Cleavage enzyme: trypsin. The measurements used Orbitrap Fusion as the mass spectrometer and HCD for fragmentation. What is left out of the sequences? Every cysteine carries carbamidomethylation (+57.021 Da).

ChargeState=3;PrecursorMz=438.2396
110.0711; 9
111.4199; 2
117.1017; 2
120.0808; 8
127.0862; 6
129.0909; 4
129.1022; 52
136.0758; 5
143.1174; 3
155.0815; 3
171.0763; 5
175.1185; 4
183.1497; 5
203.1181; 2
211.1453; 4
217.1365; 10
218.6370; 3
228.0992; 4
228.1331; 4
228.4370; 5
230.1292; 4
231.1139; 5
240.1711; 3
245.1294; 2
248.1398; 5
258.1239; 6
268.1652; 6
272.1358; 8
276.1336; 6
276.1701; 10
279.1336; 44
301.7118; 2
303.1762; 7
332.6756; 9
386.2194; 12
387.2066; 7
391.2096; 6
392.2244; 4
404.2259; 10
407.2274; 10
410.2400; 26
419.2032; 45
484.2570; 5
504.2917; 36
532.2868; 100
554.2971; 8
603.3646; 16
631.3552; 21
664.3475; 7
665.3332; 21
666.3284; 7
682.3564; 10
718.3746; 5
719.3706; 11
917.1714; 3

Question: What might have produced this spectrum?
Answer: RDFLVQFKPY (0.99)

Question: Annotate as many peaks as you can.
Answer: 279.1336: y2, 407.2274: y3, 554.2971: y4, 682.3564: y5, 272.1358: b2, 419.2032: b3, 532.2868: b4, 631.3552: b5, 665.3332: y5-NH3, 504.2917: a4, 603.3646: a5, 228.1331: internal-VQ, 248.1398: internal-QF-CO, 276.1336: internal-QF, 276.1701: internal-FK, 404.2259: internal-QFK, 120.0808: immonium F, 136.0758: immonium Y